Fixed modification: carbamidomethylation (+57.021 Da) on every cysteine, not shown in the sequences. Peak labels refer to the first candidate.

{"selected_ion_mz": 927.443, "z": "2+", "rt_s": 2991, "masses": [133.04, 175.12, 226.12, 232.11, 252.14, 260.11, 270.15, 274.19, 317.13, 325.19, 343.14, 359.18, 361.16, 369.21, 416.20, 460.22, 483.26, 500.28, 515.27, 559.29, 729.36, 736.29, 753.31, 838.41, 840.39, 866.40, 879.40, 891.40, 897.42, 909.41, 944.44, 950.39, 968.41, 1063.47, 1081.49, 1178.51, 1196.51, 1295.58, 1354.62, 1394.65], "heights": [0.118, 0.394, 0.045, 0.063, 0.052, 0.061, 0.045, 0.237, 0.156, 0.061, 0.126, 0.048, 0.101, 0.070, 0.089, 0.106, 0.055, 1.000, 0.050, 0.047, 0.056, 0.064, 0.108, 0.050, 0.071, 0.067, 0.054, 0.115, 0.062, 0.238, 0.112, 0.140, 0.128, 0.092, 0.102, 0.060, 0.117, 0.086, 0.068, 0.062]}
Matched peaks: 175.12 y(1) +R | 274.19 y(2) +V | 500.28 y(4) +PE | 753.31 y(6) +ND(+23.96) | 968.41 y(8) +SQ | 1081.49 y(9) +I | 1196.51 y(10) +D | 1295.58 y(11) +V | 1394.65 y(12) +V | 361.16 b(3) +VTC | 460.22 b(4) +V | 559.29 b(5) +V | 483.26 y(4)-NH3 | 736.29 y(6)-NH3 | 950.39 y(8)-H2O | 1063.47 y(9)-H2O | 1178.51 y(10)-H2O | 343.14 b(3)-H2O | 232.11 CV-CO internal | 260.11 CV internal | 359.18 CVV internal | 133.04 immonium C(cam)
Best match: VTCVVVDISQNDPEVR and an aluminium ion in place of three protons (+23.958 Da), position not fixed by the fragments
Estimated probability: 90%
Runners-up: nothing close
Observed mass: 1852.871 Da

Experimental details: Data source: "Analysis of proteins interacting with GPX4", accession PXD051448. The analysed material came from Homo sapiens. Enzyme used for proteolysis: trypsin. Acquired on LTQ Orbitrap with HCD.